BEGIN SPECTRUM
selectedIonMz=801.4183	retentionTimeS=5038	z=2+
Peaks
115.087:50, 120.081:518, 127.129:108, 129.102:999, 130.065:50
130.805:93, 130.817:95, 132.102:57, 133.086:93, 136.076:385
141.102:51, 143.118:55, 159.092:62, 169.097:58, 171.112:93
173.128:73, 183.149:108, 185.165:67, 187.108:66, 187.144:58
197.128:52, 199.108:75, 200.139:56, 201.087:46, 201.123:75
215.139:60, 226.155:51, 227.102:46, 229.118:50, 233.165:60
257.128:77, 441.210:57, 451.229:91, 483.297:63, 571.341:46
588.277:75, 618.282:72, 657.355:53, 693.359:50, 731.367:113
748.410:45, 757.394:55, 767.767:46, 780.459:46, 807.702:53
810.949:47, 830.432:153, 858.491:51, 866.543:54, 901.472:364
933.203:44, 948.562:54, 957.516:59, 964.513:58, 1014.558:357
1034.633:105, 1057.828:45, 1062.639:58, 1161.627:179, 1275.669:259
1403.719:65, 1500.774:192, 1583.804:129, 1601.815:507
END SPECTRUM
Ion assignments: Imm-F = 120.081, a2 = 171.112, b2 = 199.108, y2-18 = 201.087, b4 = 441.210, b5 = 588.277, y6 = 618.282, y13-18^2+ = 693.359, y7 = 731.367, y8 = 830.432, y9 = 901.472, y10 = 1014.558, y11 = 1161.627, y12 = 1275.669, y13 = 1403.719, y14 = 1500.774
Best match: TPQNFLAVLRGDAEA
Match confidence: near certain
Mass error: +0.7 ppm; Explained intensity: 36%; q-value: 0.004; From protein: Legumain (LGMN, Q99538); Measured neutral mass: 1600.822 Da; Stretches of unproven order: R10-A15

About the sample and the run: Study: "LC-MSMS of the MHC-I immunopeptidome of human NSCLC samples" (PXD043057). The biological source of the sample is Homo sapiens. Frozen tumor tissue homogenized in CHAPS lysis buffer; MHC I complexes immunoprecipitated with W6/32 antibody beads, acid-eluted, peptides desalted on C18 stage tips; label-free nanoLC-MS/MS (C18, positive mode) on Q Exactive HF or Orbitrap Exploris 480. Sample conditions: material: lung tumor tissue; clinical group: non-small cell lung carcinoma; extract: MHC class I immunoprecipitation (W6/32), eluted peptides. Enzyme field: none; sample not digested.